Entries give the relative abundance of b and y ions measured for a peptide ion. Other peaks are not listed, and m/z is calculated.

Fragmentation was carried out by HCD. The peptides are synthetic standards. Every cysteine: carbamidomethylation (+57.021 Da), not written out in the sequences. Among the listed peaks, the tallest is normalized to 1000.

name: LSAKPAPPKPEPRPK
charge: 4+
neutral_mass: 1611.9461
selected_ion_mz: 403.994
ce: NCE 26
mz: [201.123, 244.166, 249.163, 284.676, 333.203, 349.210, 362.211, 400.267, 405.240, 426.259, 447.938, 471.617, 474.785, 497.319, 500.628, 523.311, 558.830, 568.345, 607.351, 671.404, 723.415, 948.562]
rel: [60, 20, 370, 30, 40, 80, 200, 20, 140, 20, 80, 50, 120, 120, 1000, 440, 110, 70, 390, 20, 160, 10]
ann: ["b2", "y2", "y4(2+)", "b6(2+)", "b7(2+)", "y9(3+)", "y6(2+)", "y3", "y11(3+)", "y7(2+)", "y12(3+)", "y13(3+)", "y8(2+)", "y4", "y14(3+)", "y9(2+)", "y10(2+)", "b6", "b12(2+)", "y12(2+)", "y6", "y8"]

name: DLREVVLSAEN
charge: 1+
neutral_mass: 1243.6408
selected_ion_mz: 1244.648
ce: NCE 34
mz: [133.061, 229.118, 262.103, 333.140, 385.219, 420.173, 514.262, 533.257, 613.330, 632.325, 712.399, 825.483, 912.515, 983.552, 1016.537, 1112.595, 1129.621]
rel: [10, 70, 20, 20, 180, 30, 140, 40, 110, 30, 110, 100, 70, 70, 40, 840, 1000]
ann: ["y1", "b2", "y2", "y3", "b3", "y4", "b4", "y5", "b5", "y6", "b6", "b7", "b8", "b9", "y9", "b10", "y10"]

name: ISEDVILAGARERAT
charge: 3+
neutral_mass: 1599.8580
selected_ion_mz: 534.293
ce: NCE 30
mz: [201.123, 416.225, 445.193, 472.767, 529.309, 578.844, 636.357, 700.878, 744.394]
rel: [100, 30, 10, 70, 150, 150, 230, 540, 1000]
ann: ["b2", "y8(2+)", "b4", "y9(2+)", "y10(2+)", "y11(2+)", "y12(2+)", "y13(2+)", "y14(2+)"]

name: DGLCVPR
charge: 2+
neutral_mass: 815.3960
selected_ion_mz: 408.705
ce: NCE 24
mz: [173.056, 175.119, 266.139, 272.172, 286.140, 322.681, 351.192, 371.240, 446.170, 531.271, 644.355, 701.376]
rel: [70, 90, 100, 270, 80, 130, 10, 270, 30, 1000, 70, 20]
ann: ["b2", "y1", "y4(2+)", "y2", "b3", "y5(2+)", "y6(2+)", "y3", "b4", "y4", "y5", "y6"]

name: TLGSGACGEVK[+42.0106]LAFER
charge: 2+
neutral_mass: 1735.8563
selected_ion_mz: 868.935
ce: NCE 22
mz: [175.119, 215.139, 272.160, 304.162, 359.193, 451.230, 487.251, 522.267, 625.814, 635.351, 647.282, 689.843, 733.359, 761.870, 805.457, 818.412, 833.346, 904.525, 932.414, 1033.568, 1090.589, 1102.520, 1215.604, 1250.620, 1286.641, 1321.657, 1378.678, 1433.709, 1465.710, 1522.732]
rel: [80, 70, 20, 70, 30, 260, 90, 280, 20, 240, 40, 20, 130, 1000, 350, 80, 70, 150, 120, 70, 350, 100, 80, 380, 80, 90, 130, 20, 30, 120]
ann: ["y1", "b2", "b3", "y2", "b4", "y3", "b6", "y4", "y10(2+)", "y5", "b7", "y12(2+)", "y13(2+)", "y14(2+)", "y6", "y15(2+)", "b9", "y7", "b10", "y8", "y9", "b11", "b12", "y10", "b13", "y11", "y12", "b14", "y13", "y14"]

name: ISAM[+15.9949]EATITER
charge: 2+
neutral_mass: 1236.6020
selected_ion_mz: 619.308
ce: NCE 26
mz: [175.119, 201.123, 272.160, 304.162, 405.209, 419.196, 483.732, 518.293, 519.250, 548.238, 562.766, 690.378, 720.323, 819.421, 833.407, 934.455, 966.456, 1037.493, 1124.525]
rel: [110, 220, 90, 90, 460, 190, 480, 300, 700, 110, 370, 790, 50, 1000, 40, 10, 410, 400, 470]
ann: ["y1", "b2", "b3", "y2", "y3", "b4", "y8(2+)", "y4", "y9(2+)", "b5", "y10(2+)", "y6", "b7", "y7", "b8", "b9", "y8", "y9", "y10"]

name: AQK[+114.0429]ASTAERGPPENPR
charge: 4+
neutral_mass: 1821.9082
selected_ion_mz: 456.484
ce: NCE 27
mz: [136.589, 175.119, 200.103, 221.624, 257.143, 272.172, 300.659, 306.659, 355.185, 372.191, 374.860, 386.215, 404.542, 408.542, 442.241, 461.746, 513.278, 515.257, 526.268, 529.273, 541.945, 557.784, 561.786, 584.631, 600.310, 606.310, 612.310, 655.826, 691.345, 701.358, 709.363, 719.358, 766.384]
rel: [20, 40, 200, 130, 40, 180, 20, 20, 20, 30, 20, 250, 10, 30, 120, 70, 70, 110, 350, 50, 250, 250, 1000, 20, 30, 20, 960, 590, 250, 40, 20, 30, 40]
ann: ["y2(2+)", "y1", "b2", "b3(2+)", "b4(2+)", "y2", "b5(2+)", "y5(2+)", "y6(2+)", "b10(3+)", "y10(3+)", "y3", "b11(3+)", "y11(3+)", "b3", "y8(2+)", "b4", "y4", "y9(2+)", "b9(2+)", "y14(3+)", "b10(2+)", "y10(2+)", "y15(3+)", "b5", "b11(2+)", "y5", "y12(2+)", "y13(2+)", "b6", "y6", "b13(2+)", "y7"]

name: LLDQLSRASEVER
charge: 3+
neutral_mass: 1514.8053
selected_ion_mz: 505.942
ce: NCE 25
mz: [227.175, 342.202, 403.230, 467.241, 523.783, 587.812, 619.305, 645.326, 701.868]
rel: [90, 20, 10, 60, 60, 110, 10, 1000, 270]
ann: ["b2", "b3", "y3", "y8(2+)", "y9(2+)", "y10(2+)", "y5", "y11(2+)", "y12(2+)"]

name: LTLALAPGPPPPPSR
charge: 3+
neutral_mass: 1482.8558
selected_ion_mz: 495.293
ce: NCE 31
mz: [175.119, 215.139, 228.632, 262.151, 277.158, 325.685, 328.223, 359.204, 374.211, 399.260, 451.248, 456.257, 486.767, 512.344, 553.309, 583.381, 650.362, 737.456, 747.415, 804.436, 901.489]
rel: [80, 230, 80, 50, 250, 350, 40, 60, 560, 150, 240, 380, 120, 80, 930, 180, 1000, 250, 120, 130, 300]
ann: ["y1", "b2", "y4(2+)", "y2", "y5(2+)", "y6(2+)", "b3", "y3", "y7(2+)", "b4", "y9(2+)", "y4", "y10(2+)", "b5", "y5", "b6", "y6", "b8", "y7", "y8", "y9"]

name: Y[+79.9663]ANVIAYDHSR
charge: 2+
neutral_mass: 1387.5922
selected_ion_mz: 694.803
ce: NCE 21
mz: [175.119, 262.151, 315.074, 399.210, 429.117, 480.749, 514.237, 528.185, 537.770, 573.289, 641.269, 677.300, 712.307, 748.337, 861.421, 875.370, 960.490, 990.397, 1074.533, 1127.456]
rel: [30, 50, 50, 80, 130, 10, 190, 720, 260, 60, 390, 420, 150, 1000, 840, 90, 100, 40, 10, 40]
ann: ["y1", "y2", "b2", "y3", "b3", "y8(2+)", "y4", "b4", "y9(2+)", "y10(2+)", "b5", "y5", "b6", "y6", "y7", "b7", "y8", "b8", "y9", "b9"]

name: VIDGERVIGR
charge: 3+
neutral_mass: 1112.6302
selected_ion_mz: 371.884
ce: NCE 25
mz: [175.119, 213.160, 232.140, 300.701, 345.224, 393.733, 444.293, 451.246, 507.788]
rel: [20, 40, 10, 20, 10, 410, 10, 1000, 530]
ann: ["y1", "b2", "y2", "y5(2+)", "y3", "y7(2+)", "y4", "y8(2+)", "y9(2+)"]

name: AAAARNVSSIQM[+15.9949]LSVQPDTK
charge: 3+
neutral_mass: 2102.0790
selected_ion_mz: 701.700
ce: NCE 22
mz: [147.113, 248.160, 460.240, 517.763, 535.291, 581.792, 588.299, 608.809, 638.334, 654.368, 665.351, 687.367, 708.867, 741.400, 774.399, 822.430, 828.432, 887.483, 941.516, 1034.519, 1069.575, 1162.577]
rel: [133, 133, 1000, 200, 267, 400, 400, 933, 133, 133, 467, 333, 333, 200, 867, 333, 200, 400, 400, 333, 133, 200]
ann: ["y1", "y2", "y4", "y9(2+)", "b11(2+)", "y10(2+)", "y5", "b12(2+)", "y11(2+)", "b7", "b13(2+)", "y6", "b14(2+)", "b8", "y7", "b16(2+)", "b9", "y8", "b10", "y9", "b11", "y10"]

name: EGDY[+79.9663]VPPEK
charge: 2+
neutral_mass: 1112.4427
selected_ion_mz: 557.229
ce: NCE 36
mz: [147.113, 276.155, 302.098, 373.208, 470.261, 545.128, 569.329, 644.196, 812.359, 927.386]
rel: [80, 50, 20, 360, 1000, 30, 50, 10, 20, 10]
ann: ["y1", "y2", "b3", "y3", "y4", "b4", "y5", "b5", "y6", "y7"]